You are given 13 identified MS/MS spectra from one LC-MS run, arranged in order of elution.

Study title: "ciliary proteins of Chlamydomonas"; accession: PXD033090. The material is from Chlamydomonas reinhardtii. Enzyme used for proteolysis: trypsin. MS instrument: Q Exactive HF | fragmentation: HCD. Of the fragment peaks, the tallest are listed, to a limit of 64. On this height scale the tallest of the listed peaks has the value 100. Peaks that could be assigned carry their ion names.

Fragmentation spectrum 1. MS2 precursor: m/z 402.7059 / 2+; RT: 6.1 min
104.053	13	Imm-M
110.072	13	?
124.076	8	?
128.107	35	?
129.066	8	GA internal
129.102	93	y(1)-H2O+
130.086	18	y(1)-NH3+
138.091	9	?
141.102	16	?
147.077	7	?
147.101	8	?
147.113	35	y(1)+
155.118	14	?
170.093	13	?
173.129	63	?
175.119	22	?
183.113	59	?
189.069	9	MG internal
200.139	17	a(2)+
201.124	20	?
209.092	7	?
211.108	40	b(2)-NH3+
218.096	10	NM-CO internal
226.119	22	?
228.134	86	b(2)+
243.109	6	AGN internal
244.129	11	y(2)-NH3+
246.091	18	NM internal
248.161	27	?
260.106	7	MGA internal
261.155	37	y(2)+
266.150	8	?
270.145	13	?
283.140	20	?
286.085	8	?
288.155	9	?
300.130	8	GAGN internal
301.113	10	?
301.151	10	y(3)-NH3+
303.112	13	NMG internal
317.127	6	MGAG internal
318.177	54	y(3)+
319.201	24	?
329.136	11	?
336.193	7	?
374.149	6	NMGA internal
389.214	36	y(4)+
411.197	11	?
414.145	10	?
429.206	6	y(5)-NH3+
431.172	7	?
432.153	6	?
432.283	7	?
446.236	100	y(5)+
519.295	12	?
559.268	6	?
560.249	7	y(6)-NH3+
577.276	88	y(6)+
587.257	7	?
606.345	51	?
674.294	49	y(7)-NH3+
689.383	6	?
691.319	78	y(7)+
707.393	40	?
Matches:
1. INMGAGNK (near certain, 99%)
PTMs: none; Explained intensity: 59%; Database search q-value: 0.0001; From protein: Vegetative cell wall protein gp1 (GP1, Q9FPQ6); Observed mass: 803.397 Da

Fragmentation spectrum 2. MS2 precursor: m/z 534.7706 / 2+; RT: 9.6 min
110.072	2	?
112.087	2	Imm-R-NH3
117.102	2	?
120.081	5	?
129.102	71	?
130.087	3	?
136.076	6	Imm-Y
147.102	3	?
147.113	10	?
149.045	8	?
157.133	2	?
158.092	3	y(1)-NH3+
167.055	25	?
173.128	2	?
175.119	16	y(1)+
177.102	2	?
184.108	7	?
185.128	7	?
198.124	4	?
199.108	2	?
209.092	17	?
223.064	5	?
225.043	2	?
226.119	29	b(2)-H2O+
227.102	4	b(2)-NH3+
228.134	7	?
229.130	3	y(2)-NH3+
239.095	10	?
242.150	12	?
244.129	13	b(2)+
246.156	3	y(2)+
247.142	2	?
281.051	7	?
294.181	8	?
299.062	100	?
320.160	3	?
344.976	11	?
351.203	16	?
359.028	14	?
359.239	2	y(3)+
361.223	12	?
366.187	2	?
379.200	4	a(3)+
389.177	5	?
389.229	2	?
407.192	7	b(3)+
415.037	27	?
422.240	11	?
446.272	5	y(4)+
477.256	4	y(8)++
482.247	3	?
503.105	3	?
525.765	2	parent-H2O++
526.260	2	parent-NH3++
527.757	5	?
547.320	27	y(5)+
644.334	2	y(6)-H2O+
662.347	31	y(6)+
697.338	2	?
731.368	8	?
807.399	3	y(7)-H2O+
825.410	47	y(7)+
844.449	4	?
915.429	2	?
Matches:
1. DKYDTSIAR (near certain, 99%)
PTMs: none; Explained intensity: 32%; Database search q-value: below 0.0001; From protein: Dynein-1-beta heavy chain, flagellar inner arm I1 complex (DHC10, Q9MBF8); Observed mass: 1067.527 Da

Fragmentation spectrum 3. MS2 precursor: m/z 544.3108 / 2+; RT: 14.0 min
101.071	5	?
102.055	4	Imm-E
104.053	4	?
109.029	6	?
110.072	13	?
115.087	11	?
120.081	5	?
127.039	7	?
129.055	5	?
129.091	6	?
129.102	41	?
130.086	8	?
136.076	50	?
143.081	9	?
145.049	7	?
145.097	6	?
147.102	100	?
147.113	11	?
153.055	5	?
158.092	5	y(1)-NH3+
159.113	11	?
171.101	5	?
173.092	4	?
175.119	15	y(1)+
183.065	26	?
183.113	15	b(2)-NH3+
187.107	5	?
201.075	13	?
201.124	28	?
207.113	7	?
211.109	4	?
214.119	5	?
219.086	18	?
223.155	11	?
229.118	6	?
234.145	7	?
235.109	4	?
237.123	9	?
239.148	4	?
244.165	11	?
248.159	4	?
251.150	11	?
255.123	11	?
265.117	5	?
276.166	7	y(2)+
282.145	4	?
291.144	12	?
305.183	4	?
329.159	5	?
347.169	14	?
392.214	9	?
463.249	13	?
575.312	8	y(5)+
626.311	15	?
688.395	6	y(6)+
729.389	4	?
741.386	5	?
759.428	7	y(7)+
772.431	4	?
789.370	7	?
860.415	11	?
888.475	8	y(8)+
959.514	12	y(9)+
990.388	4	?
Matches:
1. KAEALGLETR (very likely, 90%)
PTMs: none; Explained intensity: 12%; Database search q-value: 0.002; From protein: WW domain-containing protein (CHLRE_06g278234v5, A0A2K3DP80); Observed mass: 1086.607 Da
Likely interfering peptide: EVAYYASASK, 2+, precursor 544.77. Ions: 147.113 -> y(1)+ | 229.118 -> b(2)+ | 234.145 -> y(2)+ | 305.183 -> y(3)+ | 392.214 -> y(4)+ | 463.249 -> y(5)+ | 626.311 -> y(6)+ | 789.370 -> y(7)+ | 860.415 -> y(8)+

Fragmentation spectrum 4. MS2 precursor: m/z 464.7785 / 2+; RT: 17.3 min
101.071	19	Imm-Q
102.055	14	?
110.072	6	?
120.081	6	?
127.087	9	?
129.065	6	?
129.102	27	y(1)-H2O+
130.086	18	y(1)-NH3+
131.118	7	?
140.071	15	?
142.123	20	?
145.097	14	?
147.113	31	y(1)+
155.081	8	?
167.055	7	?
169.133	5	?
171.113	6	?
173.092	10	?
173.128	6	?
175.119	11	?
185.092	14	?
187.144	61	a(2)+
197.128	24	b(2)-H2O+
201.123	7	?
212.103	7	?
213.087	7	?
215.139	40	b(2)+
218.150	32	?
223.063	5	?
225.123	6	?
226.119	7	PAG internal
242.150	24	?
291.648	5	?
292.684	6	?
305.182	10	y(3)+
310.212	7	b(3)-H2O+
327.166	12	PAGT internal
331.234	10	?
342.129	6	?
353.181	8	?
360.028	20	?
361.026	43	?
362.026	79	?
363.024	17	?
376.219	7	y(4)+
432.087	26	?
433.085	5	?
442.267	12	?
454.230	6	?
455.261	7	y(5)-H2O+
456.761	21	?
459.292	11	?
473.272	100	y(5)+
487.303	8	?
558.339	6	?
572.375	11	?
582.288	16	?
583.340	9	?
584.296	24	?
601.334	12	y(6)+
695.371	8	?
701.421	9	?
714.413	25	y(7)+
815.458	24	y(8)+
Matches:
1. ITIQPAGTK (near certain, 99%)
PTMs: none; Explained intensity: 41%; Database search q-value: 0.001; From protein: EF-hand domain-containing protein (CHLRE_16g652400v5, A0A2K3CSY2); Observed mass: 927.542 Da
Likely interfering peptide: QTEIQIAK, 2+, precursor 465.77. Ions: 218.150 -> y(2)+ | 331.234 -> y(3)+ | 459.292 -> y(4)+ | 572.375 -> y(5)+ | 701.421 -> y(6)+

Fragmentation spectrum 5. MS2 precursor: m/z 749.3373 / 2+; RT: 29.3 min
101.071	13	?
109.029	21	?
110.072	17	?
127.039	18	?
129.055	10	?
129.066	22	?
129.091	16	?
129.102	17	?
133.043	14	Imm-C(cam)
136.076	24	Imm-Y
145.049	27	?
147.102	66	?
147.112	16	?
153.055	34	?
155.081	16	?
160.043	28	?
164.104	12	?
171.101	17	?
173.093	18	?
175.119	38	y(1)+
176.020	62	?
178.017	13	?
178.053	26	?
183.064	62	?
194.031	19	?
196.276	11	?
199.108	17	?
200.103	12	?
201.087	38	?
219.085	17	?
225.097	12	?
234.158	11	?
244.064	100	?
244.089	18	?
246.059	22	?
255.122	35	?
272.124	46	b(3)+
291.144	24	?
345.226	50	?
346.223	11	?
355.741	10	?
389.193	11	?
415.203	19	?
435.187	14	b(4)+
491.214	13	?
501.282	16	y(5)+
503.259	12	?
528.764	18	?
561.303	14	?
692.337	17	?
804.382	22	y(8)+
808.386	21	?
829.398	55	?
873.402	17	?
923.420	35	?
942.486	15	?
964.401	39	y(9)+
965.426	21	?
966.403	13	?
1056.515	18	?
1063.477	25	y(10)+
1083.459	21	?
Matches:
1. GDVYVC[Carbamidomethyl]SDTPSAAR (very likely, 90%)
PTMs: carbamidomethylation on C6; Explained intensity: 16%; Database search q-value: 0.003; From protein: histone deacetylase (CHLRE_11g467706v5, A0A2K3D7S0); Observed mass: 1496.660 Da
Likely interfering peptide: GAANENIHMTDGIR, 2+, precursor 749.86. Ions: 129.066 -> b(2)+ | 200.103 -> b(3)+ | 345.226 -> y(3)+ | 692.337 -> y(6)+ | 829.398 -> y(7)+ | 942.486 -> y(8)+

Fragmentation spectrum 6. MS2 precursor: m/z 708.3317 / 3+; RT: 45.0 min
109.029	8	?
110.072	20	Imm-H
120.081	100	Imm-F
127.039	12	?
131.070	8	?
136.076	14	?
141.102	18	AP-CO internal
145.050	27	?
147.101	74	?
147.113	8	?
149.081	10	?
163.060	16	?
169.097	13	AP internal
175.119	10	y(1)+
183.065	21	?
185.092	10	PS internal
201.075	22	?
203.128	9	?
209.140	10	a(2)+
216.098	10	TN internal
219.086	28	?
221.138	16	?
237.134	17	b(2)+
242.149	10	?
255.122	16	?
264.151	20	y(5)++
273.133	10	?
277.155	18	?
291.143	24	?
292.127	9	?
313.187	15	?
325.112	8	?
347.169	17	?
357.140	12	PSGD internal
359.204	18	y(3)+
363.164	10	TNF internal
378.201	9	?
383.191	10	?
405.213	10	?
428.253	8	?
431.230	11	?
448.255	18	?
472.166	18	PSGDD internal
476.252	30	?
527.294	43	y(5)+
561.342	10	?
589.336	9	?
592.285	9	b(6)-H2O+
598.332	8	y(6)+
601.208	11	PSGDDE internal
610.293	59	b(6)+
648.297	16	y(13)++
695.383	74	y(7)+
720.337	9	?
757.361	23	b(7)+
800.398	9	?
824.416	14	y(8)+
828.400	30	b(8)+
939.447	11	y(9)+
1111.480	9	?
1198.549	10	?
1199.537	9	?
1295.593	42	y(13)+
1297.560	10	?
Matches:
1. HVASTNFAPSGDDEPAPAPSR (near certain, 99%)
PTMs: none; Explained intensity: 52%; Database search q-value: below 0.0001; From protein: Intraflagellar transport protein 43 (IFT43, A8HYP5); Observed mass: 2121.973 Da

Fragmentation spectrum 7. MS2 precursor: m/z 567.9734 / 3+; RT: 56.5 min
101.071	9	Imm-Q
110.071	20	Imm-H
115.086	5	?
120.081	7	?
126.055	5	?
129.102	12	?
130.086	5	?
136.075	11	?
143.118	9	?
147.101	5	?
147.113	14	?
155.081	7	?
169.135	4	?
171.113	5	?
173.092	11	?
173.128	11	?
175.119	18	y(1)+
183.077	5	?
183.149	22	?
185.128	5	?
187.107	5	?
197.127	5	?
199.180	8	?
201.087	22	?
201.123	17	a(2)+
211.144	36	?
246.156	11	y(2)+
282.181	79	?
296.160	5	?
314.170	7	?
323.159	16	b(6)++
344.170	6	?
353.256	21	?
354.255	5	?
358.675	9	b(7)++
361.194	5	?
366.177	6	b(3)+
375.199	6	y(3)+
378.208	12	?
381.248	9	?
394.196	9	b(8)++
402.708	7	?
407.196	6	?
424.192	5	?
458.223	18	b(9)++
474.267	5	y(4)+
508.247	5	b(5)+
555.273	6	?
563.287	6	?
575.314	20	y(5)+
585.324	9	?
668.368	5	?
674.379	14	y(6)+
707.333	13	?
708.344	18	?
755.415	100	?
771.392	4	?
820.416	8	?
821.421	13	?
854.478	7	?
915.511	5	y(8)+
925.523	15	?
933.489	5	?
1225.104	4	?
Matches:
1. DLHAAHAAQLVTVEAR (near certain, 99%)
PTMs: none; Explained intensity: 24%; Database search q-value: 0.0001; From protein: Uncharacterized protein (CHLRE_03g143827v5, A0A2K3DV21); Observed mass: 1700.898 Da

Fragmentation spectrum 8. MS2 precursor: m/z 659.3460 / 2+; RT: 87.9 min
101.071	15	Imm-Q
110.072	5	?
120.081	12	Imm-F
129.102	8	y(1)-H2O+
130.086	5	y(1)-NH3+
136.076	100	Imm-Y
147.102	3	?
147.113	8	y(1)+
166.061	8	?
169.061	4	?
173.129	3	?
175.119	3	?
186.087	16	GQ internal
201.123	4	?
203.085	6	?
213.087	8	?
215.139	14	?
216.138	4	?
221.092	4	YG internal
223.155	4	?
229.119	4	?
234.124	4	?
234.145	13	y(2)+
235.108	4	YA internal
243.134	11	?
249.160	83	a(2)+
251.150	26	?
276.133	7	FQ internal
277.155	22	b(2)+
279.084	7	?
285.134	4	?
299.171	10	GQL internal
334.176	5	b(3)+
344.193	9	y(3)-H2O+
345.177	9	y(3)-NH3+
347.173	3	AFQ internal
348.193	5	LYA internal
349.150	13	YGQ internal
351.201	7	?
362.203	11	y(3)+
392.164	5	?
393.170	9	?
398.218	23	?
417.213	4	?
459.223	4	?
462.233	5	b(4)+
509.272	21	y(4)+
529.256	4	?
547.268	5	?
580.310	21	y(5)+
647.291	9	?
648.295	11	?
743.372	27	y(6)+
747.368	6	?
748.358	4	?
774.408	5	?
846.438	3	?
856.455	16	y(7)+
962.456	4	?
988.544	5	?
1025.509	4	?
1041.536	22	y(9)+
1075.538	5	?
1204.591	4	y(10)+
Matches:
1. LYGQLYAFQSK (near certain, 99%)
PTMs: none; Explained intensity: 67%; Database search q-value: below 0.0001; From protein: Subunit of axonemal inner dynein (p38, A4PET3); Observed mass: 1316.677 Da

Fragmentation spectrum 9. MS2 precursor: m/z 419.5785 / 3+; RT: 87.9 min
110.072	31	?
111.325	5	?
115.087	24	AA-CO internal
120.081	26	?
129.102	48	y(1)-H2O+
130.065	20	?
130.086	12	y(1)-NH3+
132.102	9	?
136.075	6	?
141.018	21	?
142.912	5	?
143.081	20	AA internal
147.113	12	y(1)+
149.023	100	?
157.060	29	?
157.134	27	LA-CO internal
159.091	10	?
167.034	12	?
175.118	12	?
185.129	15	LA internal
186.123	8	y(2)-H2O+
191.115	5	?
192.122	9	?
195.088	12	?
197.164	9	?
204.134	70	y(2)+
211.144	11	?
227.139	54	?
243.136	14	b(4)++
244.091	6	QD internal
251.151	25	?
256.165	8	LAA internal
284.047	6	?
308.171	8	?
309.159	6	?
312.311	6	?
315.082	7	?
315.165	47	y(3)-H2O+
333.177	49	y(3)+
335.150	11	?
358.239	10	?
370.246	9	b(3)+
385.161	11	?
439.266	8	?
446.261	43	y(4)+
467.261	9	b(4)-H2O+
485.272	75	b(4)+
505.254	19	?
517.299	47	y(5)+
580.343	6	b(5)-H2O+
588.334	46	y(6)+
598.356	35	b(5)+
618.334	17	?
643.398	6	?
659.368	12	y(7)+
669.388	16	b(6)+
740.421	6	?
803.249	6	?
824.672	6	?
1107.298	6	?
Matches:
1. KLQDLAAALEGK (near certain, 99%)
PTMs: none; Explained intensity: 54%; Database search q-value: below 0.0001; From protein: Uncharacterized protein (CHLRE_03g161550v5, A8IFZ1); Observed mass: 1255.714 Da

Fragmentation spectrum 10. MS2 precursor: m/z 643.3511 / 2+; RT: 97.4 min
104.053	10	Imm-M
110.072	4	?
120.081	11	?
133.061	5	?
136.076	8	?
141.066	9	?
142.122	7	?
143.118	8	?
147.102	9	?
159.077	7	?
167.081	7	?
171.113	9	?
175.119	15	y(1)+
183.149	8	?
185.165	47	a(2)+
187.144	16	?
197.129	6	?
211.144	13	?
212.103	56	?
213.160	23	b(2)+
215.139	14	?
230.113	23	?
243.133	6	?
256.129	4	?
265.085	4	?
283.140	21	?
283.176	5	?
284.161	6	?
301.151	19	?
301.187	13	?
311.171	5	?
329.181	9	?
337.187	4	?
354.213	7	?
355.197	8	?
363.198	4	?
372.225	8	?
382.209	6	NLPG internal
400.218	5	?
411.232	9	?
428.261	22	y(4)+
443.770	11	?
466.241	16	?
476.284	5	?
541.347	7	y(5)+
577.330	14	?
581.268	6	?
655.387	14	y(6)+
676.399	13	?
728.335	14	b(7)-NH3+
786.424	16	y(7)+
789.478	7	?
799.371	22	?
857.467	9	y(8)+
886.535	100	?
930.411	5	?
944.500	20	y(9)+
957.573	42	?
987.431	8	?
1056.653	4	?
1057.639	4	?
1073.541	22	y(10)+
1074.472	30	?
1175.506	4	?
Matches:
1. VLESAMNLPGVR (near certain, 99%)
PTMs: none; Explained intensity: 26%; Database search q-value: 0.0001; Observed mass: 1284.688 Da
Likely interfering peptide: GTAVAPLVTLSTR, 2+, precursor 643.38. Ions: 159.077 -> b(2)+ | 230.113 -> b(3)+ | 329.181 -> b(4)+ | 363.198 -> y(3)+ | 400.218 -> b(5)+ | 476.284 -> y(4)+ | 577.330 -> y(5)+ | 676.399 -> y(6)+ | 789.478 -> y(7)+ | 886.535 -> y(8)+ | 957.573 -> y(9)+

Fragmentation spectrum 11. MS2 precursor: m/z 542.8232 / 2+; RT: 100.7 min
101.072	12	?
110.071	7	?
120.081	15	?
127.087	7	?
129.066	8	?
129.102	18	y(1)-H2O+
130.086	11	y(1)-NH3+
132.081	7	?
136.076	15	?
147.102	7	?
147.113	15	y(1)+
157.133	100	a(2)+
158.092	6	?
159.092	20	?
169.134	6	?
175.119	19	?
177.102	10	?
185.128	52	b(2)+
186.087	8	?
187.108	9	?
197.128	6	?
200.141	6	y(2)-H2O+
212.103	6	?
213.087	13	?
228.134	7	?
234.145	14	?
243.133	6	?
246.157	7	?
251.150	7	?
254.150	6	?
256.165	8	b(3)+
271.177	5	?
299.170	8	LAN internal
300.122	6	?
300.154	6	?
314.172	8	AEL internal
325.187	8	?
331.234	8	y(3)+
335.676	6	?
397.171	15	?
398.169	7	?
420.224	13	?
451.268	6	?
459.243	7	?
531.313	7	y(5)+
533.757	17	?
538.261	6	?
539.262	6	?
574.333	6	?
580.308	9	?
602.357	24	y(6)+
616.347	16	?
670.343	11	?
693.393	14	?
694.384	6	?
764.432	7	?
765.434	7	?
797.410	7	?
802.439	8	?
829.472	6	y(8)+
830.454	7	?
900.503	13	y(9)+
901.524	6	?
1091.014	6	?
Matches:
1. ALANLAAELAK (near certain, 99%)
PTMs: none; Explained intensity: 39%; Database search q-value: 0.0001; From protein: Uncharacterized protein (CHLRE_09g395769v5, A0A2K3DEL0); Observed mass: 1083.632 Da

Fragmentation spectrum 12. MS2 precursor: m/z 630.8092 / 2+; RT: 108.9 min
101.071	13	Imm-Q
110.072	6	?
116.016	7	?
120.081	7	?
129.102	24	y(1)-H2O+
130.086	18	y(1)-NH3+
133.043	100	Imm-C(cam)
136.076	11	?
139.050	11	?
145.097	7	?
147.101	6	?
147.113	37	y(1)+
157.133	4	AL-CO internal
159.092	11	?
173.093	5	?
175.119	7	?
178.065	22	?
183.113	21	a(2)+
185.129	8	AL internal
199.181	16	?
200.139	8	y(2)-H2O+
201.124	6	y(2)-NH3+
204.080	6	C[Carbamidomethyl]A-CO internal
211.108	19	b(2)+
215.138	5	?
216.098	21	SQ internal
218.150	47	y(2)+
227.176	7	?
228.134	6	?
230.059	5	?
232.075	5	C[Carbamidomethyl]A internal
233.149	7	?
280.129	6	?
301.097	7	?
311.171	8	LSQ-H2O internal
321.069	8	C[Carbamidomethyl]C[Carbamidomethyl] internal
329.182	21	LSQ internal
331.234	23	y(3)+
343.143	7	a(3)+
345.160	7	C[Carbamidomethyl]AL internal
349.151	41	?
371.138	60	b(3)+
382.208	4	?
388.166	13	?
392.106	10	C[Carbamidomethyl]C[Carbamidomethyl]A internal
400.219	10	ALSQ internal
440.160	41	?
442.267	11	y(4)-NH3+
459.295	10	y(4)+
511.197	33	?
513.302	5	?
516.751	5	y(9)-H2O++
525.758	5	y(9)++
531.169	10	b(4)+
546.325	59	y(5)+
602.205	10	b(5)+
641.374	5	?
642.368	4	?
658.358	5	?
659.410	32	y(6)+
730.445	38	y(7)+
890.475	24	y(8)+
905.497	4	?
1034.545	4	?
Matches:
1. [Gln->pyro-Glu]-QVC[Carbamidomethyl]C[Carbamidomethyl]ALSQIAK (near certain, 99%)
PTMs: cyclisation to pyroglutamate on the N-terminus, carbamidomethylation on C3 and carbamidomethylation on C4; Explained intensity: 69%; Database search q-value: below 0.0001; Observed mass: 1259.604 Da

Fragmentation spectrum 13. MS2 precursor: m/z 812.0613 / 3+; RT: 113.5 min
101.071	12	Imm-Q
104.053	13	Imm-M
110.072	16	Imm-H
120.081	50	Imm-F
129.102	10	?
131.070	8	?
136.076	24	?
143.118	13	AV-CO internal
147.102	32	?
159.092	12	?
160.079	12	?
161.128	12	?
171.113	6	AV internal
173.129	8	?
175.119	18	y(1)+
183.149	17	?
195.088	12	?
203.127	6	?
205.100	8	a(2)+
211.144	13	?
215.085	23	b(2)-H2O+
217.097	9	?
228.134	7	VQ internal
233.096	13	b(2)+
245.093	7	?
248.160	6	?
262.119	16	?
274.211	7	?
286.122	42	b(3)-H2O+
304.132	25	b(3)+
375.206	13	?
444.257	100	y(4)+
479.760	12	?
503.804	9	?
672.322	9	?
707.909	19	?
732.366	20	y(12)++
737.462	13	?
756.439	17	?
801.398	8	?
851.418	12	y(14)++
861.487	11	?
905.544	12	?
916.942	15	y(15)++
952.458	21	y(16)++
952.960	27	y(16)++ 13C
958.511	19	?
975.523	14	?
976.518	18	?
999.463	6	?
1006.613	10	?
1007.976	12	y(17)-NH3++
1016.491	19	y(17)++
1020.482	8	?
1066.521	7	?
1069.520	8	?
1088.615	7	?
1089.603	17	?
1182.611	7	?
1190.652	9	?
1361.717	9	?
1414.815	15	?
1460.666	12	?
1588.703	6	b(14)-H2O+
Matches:
1. MTAVQAMTHPFFDELRDPATR (very likely, 90%)
PTMs: none; Explained intensity: 49%; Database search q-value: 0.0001; Observed mass: 2433.162 Da